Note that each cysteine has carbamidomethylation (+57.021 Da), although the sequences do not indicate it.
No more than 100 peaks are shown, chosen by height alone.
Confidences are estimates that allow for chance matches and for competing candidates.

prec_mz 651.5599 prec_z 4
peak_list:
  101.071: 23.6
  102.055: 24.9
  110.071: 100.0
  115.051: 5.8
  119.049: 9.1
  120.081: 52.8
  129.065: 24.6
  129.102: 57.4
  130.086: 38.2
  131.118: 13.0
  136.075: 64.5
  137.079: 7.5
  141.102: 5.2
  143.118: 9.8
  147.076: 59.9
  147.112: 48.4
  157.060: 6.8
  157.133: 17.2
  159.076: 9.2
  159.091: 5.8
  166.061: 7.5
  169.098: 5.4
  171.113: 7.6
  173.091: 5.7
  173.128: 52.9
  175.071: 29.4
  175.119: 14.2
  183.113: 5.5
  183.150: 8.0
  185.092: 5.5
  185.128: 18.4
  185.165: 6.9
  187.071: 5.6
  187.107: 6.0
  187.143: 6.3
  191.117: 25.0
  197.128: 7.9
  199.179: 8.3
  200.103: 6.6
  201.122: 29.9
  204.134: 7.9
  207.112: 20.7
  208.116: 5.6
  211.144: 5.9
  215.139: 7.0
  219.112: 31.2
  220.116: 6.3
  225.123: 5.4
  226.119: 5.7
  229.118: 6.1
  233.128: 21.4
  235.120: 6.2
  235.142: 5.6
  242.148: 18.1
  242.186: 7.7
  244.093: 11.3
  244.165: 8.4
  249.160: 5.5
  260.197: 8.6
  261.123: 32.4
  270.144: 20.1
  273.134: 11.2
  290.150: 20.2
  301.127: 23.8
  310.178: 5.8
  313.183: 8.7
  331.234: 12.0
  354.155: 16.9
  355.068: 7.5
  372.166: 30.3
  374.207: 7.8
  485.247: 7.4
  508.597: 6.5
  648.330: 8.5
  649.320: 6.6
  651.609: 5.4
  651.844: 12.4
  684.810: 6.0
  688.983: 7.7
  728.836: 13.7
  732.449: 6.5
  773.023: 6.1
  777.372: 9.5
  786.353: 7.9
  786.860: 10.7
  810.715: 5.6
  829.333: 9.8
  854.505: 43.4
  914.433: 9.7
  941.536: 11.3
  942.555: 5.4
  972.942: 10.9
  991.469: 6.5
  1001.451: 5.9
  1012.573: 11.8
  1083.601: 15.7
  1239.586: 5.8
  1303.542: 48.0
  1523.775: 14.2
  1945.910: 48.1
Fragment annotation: y1 147.112; y2 260.197; y3 331.234; y6 648.330; y7 777.372; y8 914.433; y9 1001.451; y13++ 728.836; y14++ 786.353; y17++ 972.942; b2 175.071; y1-H2O 129.102; y1-NH3 130.086; y2-H2O 242.186; y11-H2O 1239.586; y12-NH3++ 684.810; b2-H2O 157.060; b3-H2O 270.144; a2 147.076; int. AYH 372.166; int. PYL 374.207; int. LAYH 485.247; Imm-Q 101.071; Imm-E 102.055; Imm-H 110.071; Imm-Y 136.075; Imm-Y isotope 137.079; y14++ isotope 786.860
Best match: SSLAYHPYLN(+0.98)AQQQSHEMADALK 85%
PTMs: deamidation on N10; Chemical formula: C113H171N31O38S; Calculated mass: 2602.2122 Da; Precursor error: -0.7 ppm; Bonds covered: 11 of 22; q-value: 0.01

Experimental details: The protease used was trypsin. MS used: Q Exactive. These are deconvoluted peaks, so an ion of higher charge, the precursor included, can appear at its 1+ m/z.